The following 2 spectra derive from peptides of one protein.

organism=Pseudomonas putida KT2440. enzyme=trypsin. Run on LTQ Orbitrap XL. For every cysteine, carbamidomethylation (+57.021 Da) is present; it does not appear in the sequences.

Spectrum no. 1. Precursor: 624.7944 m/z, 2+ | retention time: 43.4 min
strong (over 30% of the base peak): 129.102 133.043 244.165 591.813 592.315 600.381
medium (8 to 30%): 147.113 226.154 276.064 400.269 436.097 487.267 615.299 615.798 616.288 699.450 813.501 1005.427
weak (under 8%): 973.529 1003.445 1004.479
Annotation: 147.113 is y1+, 244.165 is y2+, 400.269 is y3+, 600.381 is y5+, 699.450 is y6+, 813.501 is y7+, 973.529 is y8+, 487.267 is y8++, 276.064 is b2+, 436.097 is b3+, 1005.427 is b8+, 129.102 is y1-H2O+, 226.154 is y2-H2O+, 133.043 is a1+, 615.798 is precursor-H2O++, 616.288 is precursor-NH3++
Peptide matches:
#1 CDCNVSIRPK [99%]

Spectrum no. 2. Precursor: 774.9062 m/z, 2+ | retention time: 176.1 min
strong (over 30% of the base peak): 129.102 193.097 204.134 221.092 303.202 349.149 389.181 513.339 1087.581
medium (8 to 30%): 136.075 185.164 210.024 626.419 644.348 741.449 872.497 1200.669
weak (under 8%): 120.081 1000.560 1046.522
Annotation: 204.134 is y2+, 303.202 is y3+, 513.339 is y5+, 626.419 is y6+, 741.449 is y7+, 872.497 is y8+, 1000.560 is y9+, 1087.581 is y10+, 1200.669 is y11+, 221.092 is b2+, 349.149 is b3+, 129.102 is y1-H2O+, 193.097 is a2+, 136.075 is Imm-Y
Peptide matches:
#1 GYQISQMDLPIVGK [99%]

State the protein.
Aspartyl/glutamyl-tRNA(Asn/Gln) amidotransferase subunit B (gatB, Q88PC0).

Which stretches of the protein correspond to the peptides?
GYQISQMDLPIVGK (89-102), CDCNVSIRPK (194-203).

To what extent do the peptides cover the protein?
The sequence coverage is 24 of 481 residues, equal to 5%.